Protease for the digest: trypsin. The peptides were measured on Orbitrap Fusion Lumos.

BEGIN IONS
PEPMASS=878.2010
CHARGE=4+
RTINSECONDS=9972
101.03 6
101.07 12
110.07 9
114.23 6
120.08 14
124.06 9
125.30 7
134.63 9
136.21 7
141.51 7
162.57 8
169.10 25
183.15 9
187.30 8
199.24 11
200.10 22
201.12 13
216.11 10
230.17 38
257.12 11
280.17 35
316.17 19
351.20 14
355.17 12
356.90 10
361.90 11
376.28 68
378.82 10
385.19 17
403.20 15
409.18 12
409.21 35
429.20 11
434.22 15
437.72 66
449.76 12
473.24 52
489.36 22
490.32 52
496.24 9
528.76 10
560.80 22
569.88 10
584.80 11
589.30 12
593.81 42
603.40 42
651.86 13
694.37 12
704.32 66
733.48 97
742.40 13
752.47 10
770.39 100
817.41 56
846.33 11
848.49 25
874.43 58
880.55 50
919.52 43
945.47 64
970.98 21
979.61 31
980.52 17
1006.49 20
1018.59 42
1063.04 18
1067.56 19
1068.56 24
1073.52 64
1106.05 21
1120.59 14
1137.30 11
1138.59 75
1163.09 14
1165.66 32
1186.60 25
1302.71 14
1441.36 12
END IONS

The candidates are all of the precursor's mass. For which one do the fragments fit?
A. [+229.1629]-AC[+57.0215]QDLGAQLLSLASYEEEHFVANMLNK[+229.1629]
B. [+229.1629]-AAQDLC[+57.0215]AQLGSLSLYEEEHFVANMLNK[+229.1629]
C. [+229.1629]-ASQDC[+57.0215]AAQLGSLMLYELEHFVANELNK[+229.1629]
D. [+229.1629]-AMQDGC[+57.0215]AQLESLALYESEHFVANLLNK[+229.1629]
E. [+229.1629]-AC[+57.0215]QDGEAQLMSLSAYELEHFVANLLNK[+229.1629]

[+229.1629]-AC[+57.0215]QDLGAQLLSLASYEEEHFVANMLNK[+229.1629], option A. Matched b and y ions per candidate: 17 for A, 9 for B, 3 for C, 3 for D and 5 for E.

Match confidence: very strong, 99%
Ions assigned: 101.07 = immonium Q, 110.07 = immonium H, 120.08 = immonium F, 230.17 = intact tag, 257.12 = int(GAQ), 376.28 = y1, 490.32 = y2, 589.30 = b3, 603.40 = y3, 651.86 = y9++, 704.32 = b4, 817.41 = b5, 848.49 = y5, 874.43 = b6, 919.52 = y6, 945.47 = b7, 1018.59 = y7, 1073.52 = b8, 1106.05 = y17++, 1165.66 = y8, 1186.60 = b9, 1302.71 = y9